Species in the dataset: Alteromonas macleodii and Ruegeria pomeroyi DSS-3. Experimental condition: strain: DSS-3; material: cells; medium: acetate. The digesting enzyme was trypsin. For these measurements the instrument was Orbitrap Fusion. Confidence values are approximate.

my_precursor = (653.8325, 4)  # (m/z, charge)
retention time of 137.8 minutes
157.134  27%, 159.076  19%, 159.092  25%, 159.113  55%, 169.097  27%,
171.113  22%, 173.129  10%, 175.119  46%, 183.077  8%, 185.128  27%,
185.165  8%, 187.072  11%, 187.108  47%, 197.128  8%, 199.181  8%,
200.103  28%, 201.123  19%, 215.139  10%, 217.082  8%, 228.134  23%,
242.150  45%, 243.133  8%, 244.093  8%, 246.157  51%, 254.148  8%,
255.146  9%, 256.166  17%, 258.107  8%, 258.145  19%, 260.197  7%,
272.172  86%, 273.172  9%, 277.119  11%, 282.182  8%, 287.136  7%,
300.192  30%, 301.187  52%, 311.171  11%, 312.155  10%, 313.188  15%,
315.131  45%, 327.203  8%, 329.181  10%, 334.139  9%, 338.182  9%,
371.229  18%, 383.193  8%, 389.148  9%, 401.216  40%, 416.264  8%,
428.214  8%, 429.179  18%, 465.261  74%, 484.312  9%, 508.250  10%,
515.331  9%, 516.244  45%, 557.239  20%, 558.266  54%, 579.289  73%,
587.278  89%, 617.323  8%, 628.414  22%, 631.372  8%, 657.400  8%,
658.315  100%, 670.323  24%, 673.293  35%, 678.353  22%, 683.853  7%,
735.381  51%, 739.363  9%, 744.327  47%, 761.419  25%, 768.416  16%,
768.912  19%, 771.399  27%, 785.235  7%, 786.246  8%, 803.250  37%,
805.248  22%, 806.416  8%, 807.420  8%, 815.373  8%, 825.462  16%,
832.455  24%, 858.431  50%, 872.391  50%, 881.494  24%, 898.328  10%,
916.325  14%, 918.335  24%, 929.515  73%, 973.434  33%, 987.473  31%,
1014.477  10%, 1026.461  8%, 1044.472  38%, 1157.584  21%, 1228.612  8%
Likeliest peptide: ADQINTLEELSAVAGLESLAADEPR (98%)
Precursor error: +1.2 ppm; Intensity explained: 36%; Protein match: Small ribosomal subunit protein uS9 (rspI, Q5LSS4); Precursor neutral mass: 2611.301 Da
Peak annotations: 175.119 y1 | 272.172 y2 | 401.216 y3 | 516.244 y4 | 587.278 y5 | 658.315 y6 | 771.399 y7 | 858.431 y8 | 987.473 y9 | 1157.584 y11 | 579.289 y11^2+ | 1228.612 y12 | 187.072 b2 | 315.131 b3 | 428.214 b4 | 1014.477 b9 | 255.146 y2-NH3 | 739.363 b7-NH3 | 159.076 a2 | 287.136 a3 | 228.134 int VAG | 242.150 int AVA | 256.166 int LAA | 258.107 int AAD | 258.145 int SAV | 311.171 int INT-H2O | 329.181 int INT
Probable second peptide in the scan: SVLALFEGVATGAADGYYR/3 at m/z 654.00, with 187.108 b2 | 300.192 b3 | 338.182 y2 | 371.229 b4 | 484.312 b5 | 558.266 y4 | 673.293 y5 | 744.327 y6 | 815.373 y7 | 872.391 y8 | 973.434 y9 | 1044.472 y10